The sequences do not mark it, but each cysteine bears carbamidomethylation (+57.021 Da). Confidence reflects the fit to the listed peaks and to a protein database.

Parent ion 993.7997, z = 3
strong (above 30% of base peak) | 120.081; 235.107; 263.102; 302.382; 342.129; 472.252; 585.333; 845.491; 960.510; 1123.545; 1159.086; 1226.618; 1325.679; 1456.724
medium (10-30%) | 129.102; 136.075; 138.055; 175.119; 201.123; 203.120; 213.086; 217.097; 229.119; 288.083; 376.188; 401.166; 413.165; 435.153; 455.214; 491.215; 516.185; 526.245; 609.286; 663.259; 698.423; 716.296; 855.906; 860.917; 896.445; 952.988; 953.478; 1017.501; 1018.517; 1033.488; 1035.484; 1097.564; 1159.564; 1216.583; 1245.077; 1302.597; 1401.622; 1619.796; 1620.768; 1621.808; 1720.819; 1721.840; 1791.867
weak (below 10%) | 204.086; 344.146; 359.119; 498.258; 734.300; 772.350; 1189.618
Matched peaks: {"y19(2+)": 1123.545, "y4": 472.252, "b2": 263.102, "imm(F)": 120.081, "y10": 1226.618, "y11": 1325.679, "y7": 845.491, "int PDE": 342.129, "a2": 235.107, "y5": 585.333, "y12": 1456.724, "y20(2+)": 1159.086, "y8": 960.510, "y1": 175.119, "y9": 1097.564, "b4": 491.215, "int DL-28": 201.123, "y4-17": 455.214, "y15(2+)": 896.445, "int DL": 229.119, "y16(2+) iso1": 953.478, "y23(2+)": 1302.597, "b3": 376.188, "y14 iso1": 1721.840, "int DGD": 288.083, "int PDEIA": 526.245, "imm(Y)": 136.075, "y22(2+)": 1245.077, "y15": 1791.867, "y13": 1619.796, "int DLDG": 401.166, "y17(2+)": 1017.501, "y14": 1720.819, "y14(2+)": 860.917, "y6": 698.423, "y16(2+)": 952.988, "b7-18": 716.296, "b6": 663.259, "int APDE": 413.165, "int PD": 213.086, "y21(2+)": 1216.583, "b7": 734.300, "int DGDA": 359.119, "int DLD": 344.146}
Putative peptide: FDLDGDAPDEIATYMVEHDFILPAER
P(correct): 99%
Molecular formula: C133H195N31O45S | Error: +4.3 ppm | Explained intensity: 79% | Order not shown by the fragments: F1-D2, P8-D9, P23-E25

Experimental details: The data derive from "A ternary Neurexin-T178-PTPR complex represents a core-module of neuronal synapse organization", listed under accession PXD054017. Species listed for the study: Mus musculus and Rattus norvegicus. Sample conditions: material: brain membrane fraction; treatment: none (input membranes); method: Q Exactive HF-X, HCD top25. Enzymatic digestion was performed using trypsin. The fragmentation method was HCD.